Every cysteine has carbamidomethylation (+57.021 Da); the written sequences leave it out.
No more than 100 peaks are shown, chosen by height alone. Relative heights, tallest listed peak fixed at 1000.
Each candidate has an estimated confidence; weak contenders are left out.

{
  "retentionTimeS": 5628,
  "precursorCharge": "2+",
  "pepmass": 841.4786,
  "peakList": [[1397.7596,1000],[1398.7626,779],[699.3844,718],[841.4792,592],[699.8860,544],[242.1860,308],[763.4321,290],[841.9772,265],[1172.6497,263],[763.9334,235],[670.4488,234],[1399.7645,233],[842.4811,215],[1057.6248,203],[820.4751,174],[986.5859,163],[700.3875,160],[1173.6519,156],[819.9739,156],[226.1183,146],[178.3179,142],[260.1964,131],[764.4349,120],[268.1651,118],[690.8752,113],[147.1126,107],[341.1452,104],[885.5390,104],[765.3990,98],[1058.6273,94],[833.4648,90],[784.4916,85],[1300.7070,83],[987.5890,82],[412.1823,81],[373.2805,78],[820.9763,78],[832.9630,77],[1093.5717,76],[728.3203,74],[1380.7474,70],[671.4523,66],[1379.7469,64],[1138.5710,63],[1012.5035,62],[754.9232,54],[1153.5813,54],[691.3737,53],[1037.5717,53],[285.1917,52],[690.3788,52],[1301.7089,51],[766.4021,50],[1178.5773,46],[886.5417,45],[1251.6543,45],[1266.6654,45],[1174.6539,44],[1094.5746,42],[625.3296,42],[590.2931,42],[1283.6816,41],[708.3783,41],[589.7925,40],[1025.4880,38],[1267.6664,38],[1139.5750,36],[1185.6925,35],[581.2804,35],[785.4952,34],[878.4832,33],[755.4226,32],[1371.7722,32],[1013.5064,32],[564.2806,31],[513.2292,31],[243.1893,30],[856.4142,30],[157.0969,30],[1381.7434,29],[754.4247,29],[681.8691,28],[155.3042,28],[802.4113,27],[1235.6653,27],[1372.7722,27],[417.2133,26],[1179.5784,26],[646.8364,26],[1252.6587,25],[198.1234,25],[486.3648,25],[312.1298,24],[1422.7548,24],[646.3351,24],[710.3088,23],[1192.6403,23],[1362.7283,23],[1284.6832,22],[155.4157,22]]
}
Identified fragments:
y1+ 147.1126
b1+ 157.0969
int PQ-CO 198.1234
int PQ 226.1183
y2-H2O+ 242.1860
y2-H2O+ M+1 243.1893
y2+ 260.1964
b2-NH3+ 268.1651
b2+ 285.1917
int PQD 341.1452
y3+ 373.2805
int PQDA 412.1823
y4+ 486.3648
int PQDAT 513.2292
b11-H2O++ 589.7925
b11-H2O++ M+1 590.2931
b5+ 625.3296
b12-H2O++ 646.3351
b12-H2O++ M+1 646.8364
y6+ 670.4488
y6+ M+1 671.4523
y13-H2O++ 690.3788
y13-NH3++ 690.8752
y13-NH3++ M+1 691.3737
y13++ 699.3844
y13++ M+1 699.8860
y13++ M+2 700.3875
y14-H2O++ 754.4247
y14-NH3++ 754.9232
y14-NH3++ M+1 755.4226
y14++ 763.4321
y14++ M+1 763.9334
y14++ M+2 764.4349
y7+ 784.4916
y7+ M+1 785.4952
prec-NH3++ 832.9630
prec-NH3++ M+1 833.4648
prec++ 841.4792
prec++ M+1 841.9772
prec++ M+2 842.4811
y8+ 885.5390
y8+ M+1 886.5417
y9+ 986.5859
y9+ M+1 987.5890
b9+ 1012.5035
b9+ M+1 1013.5064
y10+ 1057.6248
y10+ M+1 1058.6273
y11+ 1172.6497
y11+ M+1 1173.6519
y11+ M+2 1174.6539
b11-H2O+ 1178.5773
b11-H2O+ M+1 1179.5784
y12-NH3+ 1283.6816
y12-NH3+ M+1 1284.6832
y12+ 1300.7070
y12+ M+1 1301.7089
y13-H2O+ 1379.7469
y13-NH3+ 1380.7474
y13-NH3+ M+1 1381.7434
y13+ 1397.7596
y13+ M+1 1398.7626
y13+ M+2 1399.7645
b13+ 1422.7548
Top candidate: [Carbamyl]-LKPQDATTNPSLLLK, probability 0.85
PTMs: carbamylation on the N-terminus | Formula: C74H128N20O24 | Cleavages seen: 13 of 14 | Neutral mass: 1680.943 Da

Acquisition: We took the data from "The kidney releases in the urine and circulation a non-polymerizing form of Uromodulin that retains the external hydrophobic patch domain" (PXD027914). Sample conditions: organism: Homo sapiens; method: Orbitrap Fusion Lumos, trypsin digest, EThcD. Peptides were generated by digestion with trypsin. How were the ions fragmented? By HCD.